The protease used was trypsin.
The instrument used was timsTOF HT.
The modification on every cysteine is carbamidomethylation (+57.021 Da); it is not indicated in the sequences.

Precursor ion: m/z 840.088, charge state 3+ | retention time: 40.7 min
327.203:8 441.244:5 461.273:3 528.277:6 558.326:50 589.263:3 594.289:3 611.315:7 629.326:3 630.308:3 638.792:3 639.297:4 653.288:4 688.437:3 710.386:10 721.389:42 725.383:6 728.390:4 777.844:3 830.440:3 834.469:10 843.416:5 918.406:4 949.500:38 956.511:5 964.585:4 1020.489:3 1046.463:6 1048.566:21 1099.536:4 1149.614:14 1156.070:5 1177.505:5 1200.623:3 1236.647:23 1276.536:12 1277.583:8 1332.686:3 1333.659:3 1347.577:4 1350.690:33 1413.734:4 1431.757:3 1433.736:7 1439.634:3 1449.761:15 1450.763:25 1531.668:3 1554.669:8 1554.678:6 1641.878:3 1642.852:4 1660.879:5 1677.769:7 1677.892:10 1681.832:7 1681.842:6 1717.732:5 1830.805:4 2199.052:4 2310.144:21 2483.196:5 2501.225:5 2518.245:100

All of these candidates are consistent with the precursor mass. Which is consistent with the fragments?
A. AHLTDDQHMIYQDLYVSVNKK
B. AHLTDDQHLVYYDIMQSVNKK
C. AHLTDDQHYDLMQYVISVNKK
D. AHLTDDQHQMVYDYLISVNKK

D, which is AHLTDDQHQMVYDYLISVNKK. b and y ions matched to peaks: 3 for A, 3 for B, 5 for C and 14 for D.

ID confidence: confident
Fragment assignments:
y5-NH3+ 558.326
b10++ 589.263
b11++ 638.792
b11++ isotope 639.297
b6+ 653.288
y6+ 688.437
y12-NH3++ 728.390
b13++ 777.844
b8+ 918.406
y8+ 964.585
b9+ 1046.463
b10+ 1177.505
b12+ 1439.634
b13+ 1554.669
b14+ 1717.732
b15+ 1830.805
y19+ 2310.144
prec+ 2518.245
Probably mixed in: NIVNSTVDIYPSQVK (2+), giving b3+ 327.203, b4+ 441.244, y4+ 461.273, b5+ 528.277, b6+ 629.326, y6+ 721.389, y7+ 834.469, b8+ 843.416, y8+ 949.500, b9+ 956.511, y9+ 1048.566, y10+ 1149.614, y11+ 1236.647, y12+ 1350.690, y13+ 1449.761